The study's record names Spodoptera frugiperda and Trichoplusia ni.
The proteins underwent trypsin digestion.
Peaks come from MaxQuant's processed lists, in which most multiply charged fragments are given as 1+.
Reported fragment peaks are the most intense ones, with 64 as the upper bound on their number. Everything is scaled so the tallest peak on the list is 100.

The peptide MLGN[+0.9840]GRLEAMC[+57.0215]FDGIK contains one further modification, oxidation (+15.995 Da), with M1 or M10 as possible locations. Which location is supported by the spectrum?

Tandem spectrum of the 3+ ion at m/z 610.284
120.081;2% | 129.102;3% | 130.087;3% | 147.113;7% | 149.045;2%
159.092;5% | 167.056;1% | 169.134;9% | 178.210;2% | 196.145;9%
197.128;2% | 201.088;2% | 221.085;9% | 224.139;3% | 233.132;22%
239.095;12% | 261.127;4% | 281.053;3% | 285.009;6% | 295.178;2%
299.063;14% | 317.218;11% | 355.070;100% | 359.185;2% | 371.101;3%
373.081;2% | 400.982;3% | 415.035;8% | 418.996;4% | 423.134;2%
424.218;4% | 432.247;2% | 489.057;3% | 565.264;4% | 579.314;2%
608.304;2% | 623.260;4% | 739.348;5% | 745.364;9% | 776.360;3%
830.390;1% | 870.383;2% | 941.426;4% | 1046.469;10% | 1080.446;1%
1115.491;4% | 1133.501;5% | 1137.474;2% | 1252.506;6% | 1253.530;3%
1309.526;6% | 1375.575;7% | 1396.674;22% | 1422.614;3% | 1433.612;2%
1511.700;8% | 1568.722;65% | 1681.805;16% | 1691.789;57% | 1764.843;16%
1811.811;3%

Putting the modification on M1 matches y12+ at 1396.674, y14+ at 1568.722 and y15+ at 1681.805; putting it on M10 does not. The peptide is M[+15.9949]LGN[+0.9840]GRLEAMC[+57.0215]FDGIK, with the modification on M1.

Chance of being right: 98%
What each peak is: imm F at 120.081; y1-H2O+ at 129.102; y1-NH3+ at 130.087; y1+ at 147.113; b2-CH4SO+ at 197.128; a2+ at 233.132; b2+ at 261.127; y3+ at 317.218; int. C[+57.0215]FD at 423.134; y4+ at 432.247; y5+ at 579.314; y6+ at 739.348; y7+ at 870.383; y8+ at 941.426; y12+ at 1396.674; y13+ at 1511.700; y14+ at 1568.722; y15+ at 1681.805